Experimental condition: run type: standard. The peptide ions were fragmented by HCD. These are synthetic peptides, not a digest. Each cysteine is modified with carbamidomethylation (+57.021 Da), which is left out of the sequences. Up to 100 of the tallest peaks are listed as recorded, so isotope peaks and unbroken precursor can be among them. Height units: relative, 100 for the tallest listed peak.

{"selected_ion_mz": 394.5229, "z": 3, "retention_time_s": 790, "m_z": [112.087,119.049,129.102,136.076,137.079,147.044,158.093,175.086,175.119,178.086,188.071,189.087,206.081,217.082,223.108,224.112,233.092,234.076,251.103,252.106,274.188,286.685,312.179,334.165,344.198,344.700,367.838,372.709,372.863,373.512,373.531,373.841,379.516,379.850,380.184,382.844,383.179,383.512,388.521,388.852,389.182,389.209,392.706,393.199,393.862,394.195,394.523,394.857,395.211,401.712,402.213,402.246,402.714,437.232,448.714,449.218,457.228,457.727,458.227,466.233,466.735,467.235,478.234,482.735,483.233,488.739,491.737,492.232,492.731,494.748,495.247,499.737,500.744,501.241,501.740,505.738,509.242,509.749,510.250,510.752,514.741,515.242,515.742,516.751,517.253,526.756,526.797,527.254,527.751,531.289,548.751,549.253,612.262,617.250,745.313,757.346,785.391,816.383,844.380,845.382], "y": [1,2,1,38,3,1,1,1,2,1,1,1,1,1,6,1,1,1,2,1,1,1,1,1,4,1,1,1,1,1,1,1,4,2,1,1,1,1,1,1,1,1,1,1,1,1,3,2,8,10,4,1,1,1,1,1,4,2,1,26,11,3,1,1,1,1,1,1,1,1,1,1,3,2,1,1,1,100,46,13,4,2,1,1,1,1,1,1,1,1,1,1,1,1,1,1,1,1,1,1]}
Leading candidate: YSEDREQVR [0.99]
Modifications: none
Theoretical neutral mass: 1180.5473 Da
Mass error: -0.3 ppm
Matched intensity: 87%
Bonds covered: 8 of 8
Neutral mass: 1180.547 Da
Order taken from the database: none
Peaks accounted for:
y8++ 509.749
y8++ isotope 510.250
imm. Y 136.076
y7++ 466.233
y8++ 2nd isotope 510.752
y7++ isotope 466.735
y6++ 401.712
a2+ 223.108
y5++ 344.198
y7-H2O++ 457.228
y6++ isotope 402.213
parent+++ 394.523
y8-H2O++ 500.744
y7++ 2nd isotope 467.235
imm. Y isotope 137.079
y8-H2O++ isotope 501.241
b2+ 251.103
y1+ 175.119
parent+++ isotope 394.857
y7-H2O++ isotope 457.727
y5++ isotope 344.700
y8-H2O++ 2nd isotope 501.740
parent-H2O+++ 388.521
y2+ 274.188
y3+ 402.246
y7-H2O++ 2nd isotope 458.227
y4+ 531.289
y6-NH3+ 785.391
parent-H2O+++ isotope 388.852
a2+ isotope 224.112
y6++ 2nd isotope 402.714
int. SE 217.082
y1-NH3+ 158.093
int. SE-CO 189.087
b2-H2O+ 233.092
imm. R-NH3 112.087
b2+ isotope 252.106
parent-H2O+++ 2nd isotope 389.182
y6-H2O++ 392.706